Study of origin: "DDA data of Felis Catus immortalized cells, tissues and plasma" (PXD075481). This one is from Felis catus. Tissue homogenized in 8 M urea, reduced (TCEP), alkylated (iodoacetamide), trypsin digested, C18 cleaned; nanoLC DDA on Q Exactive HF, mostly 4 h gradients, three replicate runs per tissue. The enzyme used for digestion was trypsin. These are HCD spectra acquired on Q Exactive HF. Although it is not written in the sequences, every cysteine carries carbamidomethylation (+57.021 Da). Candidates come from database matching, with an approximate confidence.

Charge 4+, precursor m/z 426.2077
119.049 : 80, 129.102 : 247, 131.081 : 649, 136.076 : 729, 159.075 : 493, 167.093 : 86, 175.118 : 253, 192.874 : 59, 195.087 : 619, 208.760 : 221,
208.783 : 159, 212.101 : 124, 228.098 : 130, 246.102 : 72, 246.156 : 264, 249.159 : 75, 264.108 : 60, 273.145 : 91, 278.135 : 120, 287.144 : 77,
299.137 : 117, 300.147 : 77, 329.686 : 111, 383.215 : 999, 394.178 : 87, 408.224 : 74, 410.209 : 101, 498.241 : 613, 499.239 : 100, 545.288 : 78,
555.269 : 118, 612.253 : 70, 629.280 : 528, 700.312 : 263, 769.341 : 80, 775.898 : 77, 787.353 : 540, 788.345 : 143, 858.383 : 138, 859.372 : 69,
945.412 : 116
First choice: HGSKYLASASAMDHAR
Confidence: 0.99
Modifications: none
Elemental formula: C71H112N24O23S
Explained intensity: 77%
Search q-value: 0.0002
Protein match: Myelin basic protein (MBP, A0ABI7VTS4)
Residues: 305-320
Order not shown by the fragments: H1-G2, S3-K4, L6-A7
Marked peaks:
131.081: int. AS-CO
136.076: imm Y
159.075: int. AS
167.093: a2
175.118: y1
195.087: b2
246.156: y2
264.108: b3-H2O
278.135: b5-H2O 2+
287.144: b5 2+
383.215: y3
394.178: y7 2+
410.209: b4
498.241: y4
555.269: b5-H2O
612.253: y5-NH3
629.280: y5
700.312: y6
769.341: y7-H2O
787.353: y7
858.383: y8
945.412: y9